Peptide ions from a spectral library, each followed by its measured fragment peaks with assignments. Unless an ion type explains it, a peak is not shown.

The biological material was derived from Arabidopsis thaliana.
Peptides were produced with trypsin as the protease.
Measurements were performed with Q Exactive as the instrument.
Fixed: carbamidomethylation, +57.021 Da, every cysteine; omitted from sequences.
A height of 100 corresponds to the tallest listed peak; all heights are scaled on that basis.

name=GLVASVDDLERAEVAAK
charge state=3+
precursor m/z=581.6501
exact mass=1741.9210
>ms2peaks
388.254   5 y4 / 493.788   5 y9 2+ / 551.304   11 y10 2+ / 588.336   2 y6
608.810   12 y11 2+ / 658.350   16 y12 2+ / 692.861   2 y13-H2O 2+ / 701.861   68 y13 2+
728.378   11 y14-H2O 2+ / 737.382   100 y14 2+ / 744.439   3 y7 / 777.910   2 y15-H2O 2+
786.911   35 y15 2+ / 986.565   5 y9 / 1101.595   7 y10 / 1216.623   22 y11
1355.689   6 b13
$$$$
Probability: 99%